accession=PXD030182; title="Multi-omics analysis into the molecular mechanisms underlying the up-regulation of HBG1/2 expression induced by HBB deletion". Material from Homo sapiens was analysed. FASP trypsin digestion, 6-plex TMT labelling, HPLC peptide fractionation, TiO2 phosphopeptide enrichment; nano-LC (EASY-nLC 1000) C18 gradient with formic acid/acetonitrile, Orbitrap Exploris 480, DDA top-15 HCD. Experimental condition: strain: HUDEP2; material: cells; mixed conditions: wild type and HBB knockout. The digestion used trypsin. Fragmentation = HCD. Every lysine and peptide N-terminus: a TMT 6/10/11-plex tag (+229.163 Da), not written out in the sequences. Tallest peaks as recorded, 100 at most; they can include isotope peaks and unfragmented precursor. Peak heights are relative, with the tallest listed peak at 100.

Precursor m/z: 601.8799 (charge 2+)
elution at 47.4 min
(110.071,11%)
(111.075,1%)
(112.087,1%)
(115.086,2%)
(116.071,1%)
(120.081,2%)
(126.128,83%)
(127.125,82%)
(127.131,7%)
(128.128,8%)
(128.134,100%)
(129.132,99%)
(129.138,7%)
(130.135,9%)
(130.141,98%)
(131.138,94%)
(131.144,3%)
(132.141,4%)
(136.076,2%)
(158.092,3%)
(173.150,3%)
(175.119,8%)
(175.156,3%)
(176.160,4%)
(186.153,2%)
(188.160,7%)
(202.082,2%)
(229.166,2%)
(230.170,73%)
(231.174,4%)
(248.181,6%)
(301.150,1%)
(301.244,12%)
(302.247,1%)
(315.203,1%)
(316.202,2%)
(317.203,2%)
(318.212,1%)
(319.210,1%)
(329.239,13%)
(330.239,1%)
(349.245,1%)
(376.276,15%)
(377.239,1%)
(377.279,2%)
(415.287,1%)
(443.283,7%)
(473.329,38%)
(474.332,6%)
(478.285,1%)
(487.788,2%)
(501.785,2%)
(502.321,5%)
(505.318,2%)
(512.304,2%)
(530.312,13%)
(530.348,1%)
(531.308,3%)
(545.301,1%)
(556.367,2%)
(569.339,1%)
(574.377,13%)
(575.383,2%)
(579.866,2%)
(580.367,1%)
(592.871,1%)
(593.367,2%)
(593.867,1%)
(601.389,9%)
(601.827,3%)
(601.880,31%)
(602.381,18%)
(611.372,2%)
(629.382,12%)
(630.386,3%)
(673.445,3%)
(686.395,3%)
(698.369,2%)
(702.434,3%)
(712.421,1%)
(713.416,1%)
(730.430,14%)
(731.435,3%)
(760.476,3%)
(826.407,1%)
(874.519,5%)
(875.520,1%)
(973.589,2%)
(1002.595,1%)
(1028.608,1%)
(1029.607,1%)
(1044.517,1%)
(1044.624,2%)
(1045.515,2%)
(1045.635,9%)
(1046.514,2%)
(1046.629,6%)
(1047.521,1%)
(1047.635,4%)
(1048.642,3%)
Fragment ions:
y1+: 376.276
y2+: 473.329
y3+: 574.377
y4+: 673.445
y5+: 760.476
y6+: 874.519
b1+: 329.239
b2+: 443.283
b3+: 530.312
b4+: 629.382
b5+: 730.430
y3-H2O+: 556.367
b3-H2O+: 512.304
b4-H2O+: 611.372
b5-H2O+: 712.421
a1+: 301.244
a2+: 415.287
a3+: 502.321
a4+: 601.389
a5+: 702.434
prec-H2O++: 592.871
prec-NH3++: 593.367
prec++: 601.880
int. NS: 202.082
int. NSV: 301.150
tag ion: 230.170
reporter: 126.128
reporter: 127.125
reporter: 127.131
reporter: 128.128
reporter: 128.134
reporter: 129.132
reporter: 129.138
reporter: 130.135
reporter: 130.141
reporter: 131.138
reporter: 131.144
reporter isotope: 132.141
tag ion isotope: 231.174
a1+ isotope: 302.247
b1+ isotope: 330.239
y1+ isotope: 377.279
y2+ isotope: 474.332
y3+ isotope: 575.383
prec-NH3++ isotope: 593.867
prec++ isotope: 602.381
b4+ isotope: 630.386
b5+ isotope: 731.435
y6+ isotope: 875.520
Best match: VNSVTPK (secure, 99%)
Elemental formula: C48[13C]8H97N11[15N]2O15; Error: +1.4 ppm; Matched intensity: 87%; Bonds covered: 6 of 6; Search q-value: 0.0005; Taxon: Homo sapiens; Precursor neutral mass: 1201.745 Da; Stretches of unproven order: none